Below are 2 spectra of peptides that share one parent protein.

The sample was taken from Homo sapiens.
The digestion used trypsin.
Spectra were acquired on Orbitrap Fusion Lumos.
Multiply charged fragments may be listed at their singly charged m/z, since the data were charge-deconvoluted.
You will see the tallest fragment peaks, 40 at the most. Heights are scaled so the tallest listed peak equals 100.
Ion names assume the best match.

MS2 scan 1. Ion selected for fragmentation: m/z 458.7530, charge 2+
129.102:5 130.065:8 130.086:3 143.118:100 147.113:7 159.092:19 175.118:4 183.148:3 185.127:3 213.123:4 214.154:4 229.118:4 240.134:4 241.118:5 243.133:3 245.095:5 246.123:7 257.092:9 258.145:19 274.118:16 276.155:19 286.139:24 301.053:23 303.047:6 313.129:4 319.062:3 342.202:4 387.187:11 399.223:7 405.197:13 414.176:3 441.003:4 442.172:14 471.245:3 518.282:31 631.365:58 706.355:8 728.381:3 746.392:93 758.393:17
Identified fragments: y1-H2O 129.102; y1-NH3 130.086; a1 143.118; y1 147.113; internal DL 229.118; internal LE 243.133; a2 258.145; y2 276.155; b2 286.139; internal DLL 342.202; y3-H2O 387.187; b3 399.223; y3 405.197; internal DLLE 471.245; y4 518.282; y5 631.365; y6-H2O 728.381; y6 746.392
Sequence: (cam)-LDLLEEK
Confidence in the match: good
Not ruled out: -

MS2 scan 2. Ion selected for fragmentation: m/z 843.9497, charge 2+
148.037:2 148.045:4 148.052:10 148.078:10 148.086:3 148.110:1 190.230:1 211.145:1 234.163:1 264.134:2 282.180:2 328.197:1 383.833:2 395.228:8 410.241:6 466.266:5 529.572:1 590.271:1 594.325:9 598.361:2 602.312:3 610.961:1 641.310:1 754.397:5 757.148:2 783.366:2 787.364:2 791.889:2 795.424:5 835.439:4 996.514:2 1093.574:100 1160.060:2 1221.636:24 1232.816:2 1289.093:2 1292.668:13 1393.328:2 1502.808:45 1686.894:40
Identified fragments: internal PL 211.145; b3-H2O 264.134; internal PLA 282.180; b4 395.228; internal PLAQ 410.241; b5 466.266; b6 594.325; y10-H2O 2+ 602.312; y5 641.310; y6 754.397; y14 2+ 795.424; precursor-NH3 2+ 835.439; y8 996.514; y9 1093.574; y10 1221.636; y11 1292.668; y13 1502.808; precursor 1686.894
Sequence: PSPLAQPLELNQHSR
Confidence in the match: firm
Not ruled out: -

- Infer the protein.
  Acetyl-CoA carboxylase 1 (ACACA, Q13085).